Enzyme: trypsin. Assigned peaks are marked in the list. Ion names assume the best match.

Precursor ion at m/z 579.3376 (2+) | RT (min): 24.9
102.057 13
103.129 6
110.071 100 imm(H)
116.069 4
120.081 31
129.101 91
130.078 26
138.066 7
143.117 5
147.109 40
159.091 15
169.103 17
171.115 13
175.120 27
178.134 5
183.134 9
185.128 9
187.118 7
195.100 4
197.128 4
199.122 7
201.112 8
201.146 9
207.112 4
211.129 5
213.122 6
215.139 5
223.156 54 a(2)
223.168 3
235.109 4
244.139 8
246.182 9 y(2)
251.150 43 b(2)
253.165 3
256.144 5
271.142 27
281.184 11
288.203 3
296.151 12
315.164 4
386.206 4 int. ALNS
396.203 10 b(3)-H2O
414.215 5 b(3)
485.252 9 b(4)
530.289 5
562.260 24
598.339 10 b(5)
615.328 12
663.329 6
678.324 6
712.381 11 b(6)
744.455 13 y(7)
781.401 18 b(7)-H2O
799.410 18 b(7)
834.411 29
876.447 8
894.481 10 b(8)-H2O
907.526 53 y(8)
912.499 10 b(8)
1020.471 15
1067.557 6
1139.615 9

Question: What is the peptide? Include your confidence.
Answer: HLYALNSLVK
Confidence: 0.99
Alternative assignments: none in contention

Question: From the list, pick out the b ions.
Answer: b2, b3, b4, b5, b6, b7 and b8.

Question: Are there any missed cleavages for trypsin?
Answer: None present.

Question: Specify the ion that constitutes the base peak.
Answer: m/z 110.071 = imm(H); the immonium ion of histidine.

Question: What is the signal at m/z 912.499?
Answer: That's b(8) at m/z 912.499, in other words the first 8 residues (HLYALNSL), charge 1+.